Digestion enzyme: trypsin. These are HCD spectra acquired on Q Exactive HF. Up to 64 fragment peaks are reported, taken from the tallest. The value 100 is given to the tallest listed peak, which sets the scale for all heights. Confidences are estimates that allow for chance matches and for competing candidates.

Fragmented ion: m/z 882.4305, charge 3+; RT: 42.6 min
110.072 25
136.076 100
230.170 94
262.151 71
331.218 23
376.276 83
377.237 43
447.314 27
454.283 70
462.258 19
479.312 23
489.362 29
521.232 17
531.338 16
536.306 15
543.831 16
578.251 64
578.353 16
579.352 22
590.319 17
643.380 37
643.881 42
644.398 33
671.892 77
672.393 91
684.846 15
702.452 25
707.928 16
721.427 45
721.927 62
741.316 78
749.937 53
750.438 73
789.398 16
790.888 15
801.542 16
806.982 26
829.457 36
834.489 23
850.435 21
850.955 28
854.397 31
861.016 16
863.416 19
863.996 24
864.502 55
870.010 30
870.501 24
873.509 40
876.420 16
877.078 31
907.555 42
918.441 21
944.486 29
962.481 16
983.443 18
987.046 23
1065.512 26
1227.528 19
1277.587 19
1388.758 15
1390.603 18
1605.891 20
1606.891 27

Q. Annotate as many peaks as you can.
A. [(376.276, "y1+ +K[TMT6plex]"), (447.314, "y2+ +A"), (578.353, "y3+ +M"), (829.457, "y5+ +NH"), (944.486, "y6+ +N[Deamidated]"), (684.846, "y10++"), (790.888, "y12++ +PD"), (377.237, "b1+ +[TMT6plex]-F"), (789.398, "b5+"), (918.441, "b6+ +E"), (1065.512, "b7+ +F"), (1277.587, "b9+ +PD"), (876.420, "prec-H2O+++"), (110.072, "immonium H"), (230.170, "tag ion")]

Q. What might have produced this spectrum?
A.
  [TMT6plex]-FPAEDEFPDLSSHN[Deamidated]NHMAK[TMT6plex] (0.98)